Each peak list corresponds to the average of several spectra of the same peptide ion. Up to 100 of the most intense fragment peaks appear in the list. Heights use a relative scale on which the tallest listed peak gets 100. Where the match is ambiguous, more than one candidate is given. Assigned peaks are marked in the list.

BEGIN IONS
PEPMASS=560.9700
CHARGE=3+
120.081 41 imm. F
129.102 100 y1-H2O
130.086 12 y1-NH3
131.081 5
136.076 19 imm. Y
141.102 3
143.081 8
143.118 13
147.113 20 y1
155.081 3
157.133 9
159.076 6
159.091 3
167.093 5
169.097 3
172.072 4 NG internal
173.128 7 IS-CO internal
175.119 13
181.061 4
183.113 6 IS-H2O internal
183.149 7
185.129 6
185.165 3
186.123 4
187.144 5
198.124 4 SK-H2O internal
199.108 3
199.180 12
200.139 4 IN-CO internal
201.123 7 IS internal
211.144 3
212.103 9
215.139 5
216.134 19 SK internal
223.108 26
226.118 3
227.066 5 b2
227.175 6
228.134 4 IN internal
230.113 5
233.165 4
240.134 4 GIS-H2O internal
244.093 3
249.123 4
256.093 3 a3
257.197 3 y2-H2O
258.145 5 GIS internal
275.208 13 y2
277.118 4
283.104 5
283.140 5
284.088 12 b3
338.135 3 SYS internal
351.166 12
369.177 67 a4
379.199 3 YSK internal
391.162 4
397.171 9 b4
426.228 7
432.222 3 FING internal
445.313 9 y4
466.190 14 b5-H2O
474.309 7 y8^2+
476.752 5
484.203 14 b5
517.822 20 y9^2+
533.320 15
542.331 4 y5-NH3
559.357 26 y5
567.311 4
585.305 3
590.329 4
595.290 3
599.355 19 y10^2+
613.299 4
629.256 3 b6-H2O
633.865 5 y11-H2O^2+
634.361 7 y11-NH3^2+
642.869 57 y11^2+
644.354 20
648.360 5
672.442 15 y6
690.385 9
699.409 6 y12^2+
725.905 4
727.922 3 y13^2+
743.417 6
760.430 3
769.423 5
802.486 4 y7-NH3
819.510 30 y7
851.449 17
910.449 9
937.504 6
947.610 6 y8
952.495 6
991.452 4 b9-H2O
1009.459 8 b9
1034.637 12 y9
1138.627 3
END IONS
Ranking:
* Q[-17.0265]N[+0.9840]GISYSKFINGLKK [99%]
Chemical formula: C77H121N19O23
Calculated mass: 1679.8883 Da
Share of listed intensity explained: 65%
From protein: Large ribosomal subunit protein bL20 (rplT, P0A7L3)
Location: 71-85
Species: Escherichia coli

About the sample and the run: Sample: Escherichia coli. Peptide fragmentation: HCD.